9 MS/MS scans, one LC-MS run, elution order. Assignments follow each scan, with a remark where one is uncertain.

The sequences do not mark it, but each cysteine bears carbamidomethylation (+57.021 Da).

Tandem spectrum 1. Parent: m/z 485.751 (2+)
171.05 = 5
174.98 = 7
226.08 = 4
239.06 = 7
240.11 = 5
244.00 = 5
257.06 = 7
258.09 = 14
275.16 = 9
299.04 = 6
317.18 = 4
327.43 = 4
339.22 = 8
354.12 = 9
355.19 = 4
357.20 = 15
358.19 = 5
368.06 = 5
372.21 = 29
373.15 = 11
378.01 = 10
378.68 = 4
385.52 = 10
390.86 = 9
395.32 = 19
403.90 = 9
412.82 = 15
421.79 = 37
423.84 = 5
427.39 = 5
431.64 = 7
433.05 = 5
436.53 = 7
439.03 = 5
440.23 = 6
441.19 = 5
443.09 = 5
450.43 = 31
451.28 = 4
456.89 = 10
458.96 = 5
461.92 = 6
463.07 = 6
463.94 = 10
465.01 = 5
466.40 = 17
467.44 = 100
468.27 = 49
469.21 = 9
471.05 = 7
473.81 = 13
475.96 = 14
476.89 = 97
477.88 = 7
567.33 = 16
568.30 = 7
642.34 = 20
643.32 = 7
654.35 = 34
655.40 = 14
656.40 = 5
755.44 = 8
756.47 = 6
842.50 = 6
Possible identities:
1. AGSTSTYKR: fairly confident
Monoisotopic mass: 969.4880 Da
Protein's organism: Mycobacterium tuberculosis
Order taken from the database: Y7-K8
Fragment assignments: 174.98: y1, 299.04: b4-H2O, 317.18: b4, 421.79: y7(2+), 450.43: y8(2+), 466.40: y3, 476.89: precursor-H2O(2+), 567.33: y4, 568.30: y4+i, 654.35: y5, 655.40: y5+i, 755.44: y6, 842.50: y7

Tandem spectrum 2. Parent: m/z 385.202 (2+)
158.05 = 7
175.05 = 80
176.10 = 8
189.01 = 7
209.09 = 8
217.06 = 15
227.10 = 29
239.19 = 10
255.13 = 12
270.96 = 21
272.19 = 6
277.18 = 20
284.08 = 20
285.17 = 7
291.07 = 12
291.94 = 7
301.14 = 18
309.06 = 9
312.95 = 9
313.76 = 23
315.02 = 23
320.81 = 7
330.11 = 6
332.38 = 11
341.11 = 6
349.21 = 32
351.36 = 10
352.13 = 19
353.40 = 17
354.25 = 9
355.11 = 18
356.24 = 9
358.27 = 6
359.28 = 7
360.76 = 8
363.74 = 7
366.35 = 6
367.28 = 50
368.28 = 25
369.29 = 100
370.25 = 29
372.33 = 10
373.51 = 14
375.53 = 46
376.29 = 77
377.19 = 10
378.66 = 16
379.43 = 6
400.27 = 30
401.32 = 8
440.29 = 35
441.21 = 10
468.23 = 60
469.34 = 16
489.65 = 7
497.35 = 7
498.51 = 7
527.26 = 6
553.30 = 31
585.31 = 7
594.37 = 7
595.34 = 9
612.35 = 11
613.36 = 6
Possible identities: unassigned

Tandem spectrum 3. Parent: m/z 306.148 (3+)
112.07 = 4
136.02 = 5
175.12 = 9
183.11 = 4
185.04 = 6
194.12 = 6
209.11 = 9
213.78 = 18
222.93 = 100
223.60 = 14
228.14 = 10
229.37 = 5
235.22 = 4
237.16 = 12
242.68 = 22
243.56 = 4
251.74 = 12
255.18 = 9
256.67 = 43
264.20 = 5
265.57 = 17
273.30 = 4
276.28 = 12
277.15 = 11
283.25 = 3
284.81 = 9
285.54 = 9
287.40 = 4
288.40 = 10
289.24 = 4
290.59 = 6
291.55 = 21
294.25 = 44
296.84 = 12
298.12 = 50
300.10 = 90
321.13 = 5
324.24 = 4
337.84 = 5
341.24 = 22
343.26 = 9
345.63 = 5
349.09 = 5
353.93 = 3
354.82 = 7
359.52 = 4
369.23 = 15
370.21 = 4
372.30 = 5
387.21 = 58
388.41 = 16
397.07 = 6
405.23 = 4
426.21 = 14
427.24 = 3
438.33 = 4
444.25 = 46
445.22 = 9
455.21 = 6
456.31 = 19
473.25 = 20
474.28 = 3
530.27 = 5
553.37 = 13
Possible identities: unknown

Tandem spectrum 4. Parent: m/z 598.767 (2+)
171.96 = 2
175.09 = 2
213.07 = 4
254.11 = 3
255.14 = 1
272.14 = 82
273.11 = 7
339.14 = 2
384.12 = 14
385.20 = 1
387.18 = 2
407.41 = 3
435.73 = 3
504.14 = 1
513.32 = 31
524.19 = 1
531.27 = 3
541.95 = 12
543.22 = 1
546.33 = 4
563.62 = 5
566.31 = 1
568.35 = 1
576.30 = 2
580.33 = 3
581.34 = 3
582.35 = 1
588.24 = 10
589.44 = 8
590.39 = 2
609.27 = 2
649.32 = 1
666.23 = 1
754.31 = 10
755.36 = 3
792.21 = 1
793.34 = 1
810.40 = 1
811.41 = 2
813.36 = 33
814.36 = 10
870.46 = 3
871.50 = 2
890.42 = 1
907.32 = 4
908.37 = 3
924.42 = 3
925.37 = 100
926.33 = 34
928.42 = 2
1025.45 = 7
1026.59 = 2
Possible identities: no peptide assigned

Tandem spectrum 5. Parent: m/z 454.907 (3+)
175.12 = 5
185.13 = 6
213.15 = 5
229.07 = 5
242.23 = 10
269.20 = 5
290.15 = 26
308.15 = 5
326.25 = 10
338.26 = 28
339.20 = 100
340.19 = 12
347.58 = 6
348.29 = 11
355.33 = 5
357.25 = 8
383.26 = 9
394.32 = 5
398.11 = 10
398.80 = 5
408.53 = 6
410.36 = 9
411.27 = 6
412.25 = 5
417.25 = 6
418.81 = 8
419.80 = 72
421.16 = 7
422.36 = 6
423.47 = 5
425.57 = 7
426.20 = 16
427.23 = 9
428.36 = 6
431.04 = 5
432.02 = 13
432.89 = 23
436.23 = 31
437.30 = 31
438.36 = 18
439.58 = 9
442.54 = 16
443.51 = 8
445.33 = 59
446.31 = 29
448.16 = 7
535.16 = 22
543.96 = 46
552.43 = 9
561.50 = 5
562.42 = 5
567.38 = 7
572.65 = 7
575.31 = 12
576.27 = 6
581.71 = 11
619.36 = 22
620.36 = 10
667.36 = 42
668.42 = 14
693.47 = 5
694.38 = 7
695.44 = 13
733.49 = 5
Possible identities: unassigned

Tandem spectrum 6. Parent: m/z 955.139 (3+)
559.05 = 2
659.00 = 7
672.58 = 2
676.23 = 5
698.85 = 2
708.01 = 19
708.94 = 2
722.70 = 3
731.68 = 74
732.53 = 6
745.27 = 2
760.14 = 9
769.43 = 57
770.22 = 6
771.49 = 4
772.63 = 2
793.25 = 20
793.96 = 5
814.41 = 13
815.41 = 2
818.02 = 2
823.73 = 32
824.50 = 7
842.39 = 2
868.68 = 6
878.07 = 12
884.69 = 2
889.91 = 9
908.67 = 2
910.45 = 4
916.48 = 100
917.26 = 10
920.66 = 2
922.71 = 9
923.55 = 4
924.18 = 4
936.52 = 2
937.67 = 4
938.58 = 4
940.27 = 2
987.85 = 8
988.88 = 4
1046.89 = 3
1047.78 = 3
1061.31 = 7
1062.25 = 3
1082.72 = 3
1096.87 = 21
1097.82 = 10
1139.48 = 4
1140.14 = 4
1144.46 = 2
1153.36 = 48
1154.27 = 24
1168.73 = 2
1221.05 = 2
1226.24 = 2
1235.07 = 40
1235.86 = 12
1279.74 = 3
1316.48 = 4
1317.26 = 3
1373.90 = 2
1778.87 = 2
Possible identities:
1. RENEIEPVNIRPHPYEFALYYDV: fairly confident
Monoisotopic mass: 2862.3977 Da
Protein's organism: Mycobacterium tuberculosis
Order taken from the database: R1-E6, P7-H13, P14-Y15
Fragment assignments: 559.05: y4, 708.01: b17(3+), 731.68: b18(3+), 769.43: b19(3+), 771.49: b6, 772.63: b6+i, 793.25: b13(2+), 823.73: b20(3+), 878.07: b21(3+), 916.48: b22(3+), 922.71: b15(2+), 987.85: b16(2+), 1046.89: y17(2+), 1061.31: b17(2+), 1096.87: b18(2+), 1153.36: b19(2+), 1235.07: b20(2+), 1279.74: y10, 1316.48: b21(2+)

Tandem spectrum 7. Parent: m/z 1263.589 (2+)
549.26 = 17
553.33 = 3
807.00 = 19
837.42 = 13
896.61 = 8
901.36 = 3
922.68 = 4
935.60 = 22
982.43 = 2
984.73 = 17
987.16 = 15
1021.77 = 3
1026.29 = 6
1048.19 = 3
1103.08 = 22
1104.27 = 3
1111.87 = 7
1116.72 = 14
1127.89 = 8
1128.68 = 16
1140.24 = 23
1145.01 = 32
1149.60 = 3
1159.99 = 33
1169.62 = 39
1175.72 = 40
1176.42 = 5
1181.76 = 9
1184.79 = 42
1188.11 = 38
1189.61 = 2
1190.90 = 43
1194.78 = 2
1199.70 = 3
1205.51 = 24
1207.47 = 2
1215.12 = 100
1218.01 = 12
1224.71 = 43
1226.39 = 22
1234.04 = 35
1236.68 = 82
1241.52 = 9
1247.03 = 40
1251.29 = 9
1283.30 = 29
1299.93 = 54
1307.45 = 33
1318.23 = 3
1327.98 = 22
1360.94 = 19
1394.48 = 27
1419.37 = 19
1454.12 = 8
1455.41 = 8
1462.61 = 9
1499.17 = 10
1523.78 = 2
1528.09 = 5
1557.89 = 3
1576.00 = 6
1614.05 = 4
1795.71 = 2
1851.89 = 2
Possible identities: no peptide assigned

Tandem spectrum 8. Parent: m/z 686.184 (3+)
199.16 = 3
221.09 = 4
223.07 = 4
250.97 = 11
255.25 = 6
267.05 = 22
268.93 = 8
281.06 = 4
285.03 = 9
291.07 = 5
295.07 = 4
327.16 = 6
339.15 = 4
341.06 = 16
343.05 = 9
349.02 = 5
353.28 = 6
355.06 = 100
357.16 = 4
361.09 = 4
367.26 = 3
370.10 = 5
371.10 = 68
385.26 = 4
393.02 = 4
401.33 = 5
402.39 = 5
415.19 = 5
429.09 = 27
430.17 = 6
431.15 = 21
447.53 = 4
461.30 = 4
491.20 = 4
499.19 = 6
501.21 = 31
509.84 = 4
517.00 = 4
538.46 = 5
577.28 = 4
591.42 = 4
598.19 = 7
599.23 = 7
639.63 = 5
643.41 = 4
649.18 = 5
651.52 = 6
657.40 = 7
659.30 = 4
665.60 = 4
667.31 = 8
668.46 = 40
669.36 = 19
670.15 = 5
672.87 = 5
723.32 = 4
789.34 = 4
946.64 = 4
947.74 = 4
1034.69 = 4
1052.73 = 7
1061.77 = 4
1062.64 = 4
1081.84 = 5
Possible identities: no reliable match

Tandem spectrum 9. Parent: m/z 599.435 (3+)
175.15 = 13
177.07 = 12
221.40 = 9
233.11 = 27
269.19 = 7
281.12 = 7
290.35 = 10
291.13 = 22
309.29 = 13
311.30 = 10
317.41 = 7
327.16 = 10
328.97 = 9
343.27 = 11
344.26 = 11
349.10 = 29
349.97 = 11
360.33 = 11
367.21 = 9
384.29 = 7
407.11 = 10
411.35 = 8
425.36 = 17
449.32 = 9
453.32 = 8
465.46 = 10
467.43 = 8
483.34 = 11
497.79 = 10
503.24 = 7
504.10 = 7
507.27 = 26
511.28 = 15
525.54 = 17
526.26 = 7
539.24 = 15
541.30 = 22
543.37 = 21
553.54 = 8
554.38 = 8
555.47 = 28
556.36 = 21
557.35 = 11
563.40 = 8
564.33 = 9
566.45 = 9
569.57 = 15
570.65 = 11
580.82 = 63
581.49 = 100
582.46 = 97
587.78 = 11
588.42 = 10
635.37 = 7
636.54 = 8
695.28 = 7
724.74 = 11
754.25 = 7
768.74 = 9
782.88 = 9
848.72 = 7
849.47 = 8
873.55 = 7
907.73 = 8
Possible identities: unassigned

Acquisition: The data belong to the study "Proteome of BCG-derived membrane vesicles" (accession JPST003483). Species sampled: Mycobacterium tuberculosis variant bovis BCG. Sample details: strain: BCG; material: membrane vesicles; extract: SDS-PAGE in-gel tryptic digest. The proteins underwent trypsin digestion. MS used: LTQ Orbitrap Velos Pro. Fragment masses are of low resolution, good to about 0.5 m/z.